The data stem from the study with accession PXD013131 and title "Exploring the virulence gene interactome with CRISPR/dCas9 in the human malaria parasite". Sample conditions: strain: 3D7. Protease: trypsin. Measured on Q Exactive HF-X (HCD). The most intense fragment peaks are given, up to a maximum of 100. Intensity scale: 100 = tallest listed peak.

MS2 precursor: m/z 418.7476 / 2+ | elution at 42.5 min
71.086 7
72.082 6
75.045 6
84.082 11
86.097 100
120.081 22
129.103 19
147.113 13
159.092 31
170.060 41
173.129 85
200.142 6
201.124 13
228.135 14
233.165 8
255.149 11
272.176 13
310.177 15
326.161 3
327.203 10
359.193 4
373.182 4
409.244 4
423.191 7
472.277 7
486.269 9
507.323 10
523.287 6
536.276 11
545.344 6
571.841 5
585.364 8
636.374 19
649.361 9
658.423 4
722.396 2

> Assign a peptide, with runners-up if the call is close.
- SILNVYK (near certain)

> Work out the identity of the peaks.
  72.082 V immonium
  84.082 K-NH3 immonium
  86.097 L/I immonium
  129.103 y1-H2O
  147.113 y1
  173.129 a2
  201.124 b2
  228.135 int(LN)
  310.177 y2
  327.203 int(LNV)
  409.244 y3
  523.287 y4
  636.374 y5

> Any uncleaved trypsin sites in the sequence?
No missed sites.

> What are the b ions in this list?
b2.

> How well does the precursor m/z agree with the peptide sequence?
The calculated m/z comes out at 418.7475, for an error of +0.3 ppm.

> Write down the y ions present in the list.
y1, y2, y3, y4 and y5.